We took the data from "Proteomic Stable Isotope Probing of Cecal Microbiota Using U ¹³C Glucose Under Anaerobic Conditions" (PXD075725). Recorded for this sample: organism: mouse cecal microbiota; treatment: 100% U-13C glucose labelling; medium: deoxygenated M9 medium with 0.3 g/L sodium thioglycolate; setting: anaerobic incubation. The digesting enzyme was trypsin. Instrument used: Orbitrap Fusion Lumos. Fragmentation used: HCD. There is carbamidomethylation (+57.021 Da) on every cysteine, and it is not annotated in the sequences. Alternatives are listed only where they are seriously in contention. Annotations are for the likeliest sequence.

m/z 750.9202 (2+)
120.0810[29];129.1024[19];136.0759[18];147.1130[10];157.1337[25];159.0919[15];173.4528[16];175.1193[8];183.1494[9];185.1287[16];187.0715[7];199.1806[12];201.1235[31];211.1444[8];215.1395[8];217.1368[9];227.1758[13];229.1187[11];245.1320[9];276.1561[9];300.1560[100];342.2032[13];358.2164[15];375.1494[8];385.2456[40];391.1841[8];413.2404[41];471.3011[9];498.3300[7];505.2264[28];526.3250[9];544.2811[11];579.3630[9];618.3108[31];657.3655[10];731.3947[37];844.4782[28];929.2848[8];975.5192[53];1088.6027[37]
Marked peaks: 300.1560 [b3], 975.5192 [y8], 413.2404 [b4], 385.2456 [a4], 1088.6027 [y9], 731.3947 [y6], 618.3108 [y5], 201.1235 [internal DI-CO], 844.4782 [y7], 505.2264 [y4], 157.1337 [a2], 129.1024 [y1-H2O], 185.1287 [b2], 358.2164 [internal IIM], 227.1758 [internal II], 342.2032 [internal DII], 199.1806 [internal II-CO], 229.1187 [internal DI], 657.3655 [b6], 147.1130 [y1], 526.3250 [b5], 276.1561 [y2], 217.1368 [internal IM-CO], 245.1320 [internal IM], 471.3011 [internal IIMI], 391.1841 [y3], 187.0715 [internal AD], 498.3300 [a5]
Assignment: LADIIMILINDEK
Confidence: 0.99
Mass error: -0.7 ppm
Bonds covered: 11 of 12
Neutral mass: 1499.826 Da
Residues whose order the peaks leave open: L1-A2